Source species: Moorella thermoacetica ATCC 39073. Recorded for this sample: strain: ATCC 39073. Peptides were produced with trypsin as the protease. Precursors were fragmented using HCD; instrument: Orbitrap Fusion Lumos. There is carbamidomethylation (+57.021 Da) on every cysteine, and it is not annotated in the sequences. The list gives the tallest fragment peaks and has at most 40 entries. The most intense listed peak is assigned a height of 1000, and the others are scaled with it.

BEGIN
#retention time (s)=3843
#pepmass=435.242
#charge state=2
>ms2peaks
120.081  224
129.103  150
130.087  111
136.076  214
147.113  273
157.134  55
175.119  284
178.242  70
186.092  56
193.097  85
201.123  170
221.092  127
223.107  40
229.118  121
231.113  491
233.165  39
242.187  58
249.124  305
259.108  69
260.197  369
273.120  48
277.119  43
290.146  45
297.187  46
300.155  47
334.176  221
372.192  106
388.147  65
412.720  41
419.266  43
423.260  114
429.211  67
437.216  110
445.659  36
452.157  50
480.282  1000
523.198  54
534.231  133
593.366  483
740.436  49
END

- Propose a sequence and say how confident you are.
  EFLGYLK
Est. probability: 0.99

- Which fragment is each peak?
  y1 147.113, y2 260.197, y3 423.260, y4 480.282, y5 593.366, y5^2 297.187, y6 740.436, b2 277.119, y1-H2O 129.103, y1-NH3 130.087, y2-H2O 242.187, b2-H2O 259.108, b3-H2O 372.192, b4-H2O 429.211, a2 249.124, int. GY-CO 193.097, int. GY 221.092, int. LGY 334.176, immonium F 120.081, immonium Y 136.076

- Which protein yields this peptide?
  Copper amine oxidase-like protein (Moth_1790, Q2RHJ8), residues 209 to 215; the same sequence is also encoded elsewhere (other genes: 1).

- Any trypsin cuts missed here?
  Missed sites: 0.

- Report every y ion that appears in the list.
  y1, y2, y3, y4, y5 and y6.

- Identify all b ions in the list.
  b2.